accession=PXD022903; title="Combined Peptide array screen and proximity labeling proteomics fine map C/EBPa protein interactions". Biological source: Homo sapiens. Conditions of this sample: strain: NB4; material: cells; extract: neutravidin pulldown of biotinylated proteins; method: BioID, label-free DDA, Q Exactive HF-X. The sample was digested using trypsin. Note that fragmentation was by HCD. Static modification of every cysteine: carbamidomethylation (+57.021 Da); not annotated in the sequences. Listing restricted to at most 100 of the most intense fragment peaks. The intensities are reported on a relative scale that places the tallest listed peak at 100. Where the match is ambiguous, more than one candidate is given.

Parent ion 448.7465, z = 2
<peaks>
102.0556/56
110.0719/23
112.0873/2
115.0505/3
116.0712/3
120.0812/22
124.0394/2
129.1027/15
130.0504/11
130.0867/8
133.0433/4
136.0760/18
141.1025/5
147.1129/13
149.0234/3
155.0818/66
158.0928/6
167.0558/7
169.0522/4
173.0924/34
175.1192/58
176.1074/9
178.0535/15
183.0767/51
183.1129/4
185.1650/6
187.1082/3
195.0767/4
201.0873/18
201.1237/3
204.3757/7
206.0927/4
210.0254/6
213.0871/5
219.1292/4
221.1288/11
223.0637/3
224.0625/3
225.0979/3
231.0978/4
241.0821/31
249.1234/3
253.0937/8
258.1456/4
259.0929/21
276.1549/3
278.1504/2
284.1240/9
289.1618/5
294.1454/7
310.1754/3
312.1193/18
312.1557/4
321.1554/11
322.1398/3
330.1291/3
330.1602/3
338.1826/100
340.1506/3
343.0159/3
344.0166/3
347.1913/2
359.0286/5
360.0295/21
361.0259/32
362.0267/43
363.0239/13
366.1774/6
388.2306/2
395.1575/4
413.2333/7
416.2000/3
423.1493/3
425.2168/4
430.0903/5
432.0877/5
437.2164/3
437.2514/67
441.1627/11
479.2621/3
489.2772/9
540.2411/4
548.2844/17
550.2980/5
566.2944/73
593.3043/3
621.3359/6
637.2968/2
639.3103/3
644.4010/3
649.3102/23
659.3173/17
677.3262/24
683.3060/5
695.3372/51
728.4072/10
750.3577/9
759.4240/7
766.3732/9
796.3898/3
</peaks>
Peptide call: HDIIAAEK
Reliability: probable, 85%
Monoisotopic mass: 895.4763 Da
Bond coverage: 7 of 7
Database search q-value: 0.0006
Protein match: DNA-dependent protein kinase catalytic subunit (PRKDC, P78527)
Neutral mass: 895.478 Da
Fragment annotation:
m/z 338.1826: a3
m/z 102.0556: E immonium
m/z 110.0719: H immonium
m/z 129.1027: y1-18
m/z 147.1129: y1
m/z 130.0867: y1-17
m/z 253.0937: b2
m/z 759.4240: y7
m/z 366.1774: b3
m/z 621.3359: b6
m/z 550.2980: b5
m/z 258.1456: y2-18
m/z 644.4010: y6
m/z 276.1549: y2
m/z 479.2621: b4
m/z 225.0979: a2
m/z 347.1913: y3